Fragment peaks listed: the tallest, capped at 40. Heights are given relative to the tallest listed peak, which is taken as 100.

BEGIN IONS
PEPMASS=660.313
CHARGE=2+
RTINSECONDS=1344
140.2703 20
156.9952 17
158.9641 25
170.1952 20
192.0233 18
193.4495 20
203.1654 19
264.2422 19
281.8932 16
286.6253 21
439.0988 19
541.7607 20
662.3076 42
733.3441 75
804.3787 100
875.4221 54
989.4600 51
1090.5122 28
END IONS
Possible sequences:
* ASATNAAASAEEAR | 0.90
Theoretical neutral mass: 1318.6113 Da; Explained intensity: 60%; Bonds covered: 6 of 13; Precursor neutral mass: 1318.611 Da
Matched peaks:
ion	m/z
y8	804.3787
y7	733.3441
y9	875.4221
y10	989.4600
y6	662.3076
y11	1090.5122

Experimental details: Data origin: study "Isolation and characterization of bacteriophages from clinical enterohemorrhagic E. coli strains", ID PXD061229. Conditions of this sample: organism: Escherichia phage; strain: phi315; material: CsCl-purified phage particles; shiga toxin gene: absent. Proteins were subjected to digestion with trypsin. Instrument = Orbitrap Fusion Lumos; fragmentation = HCD.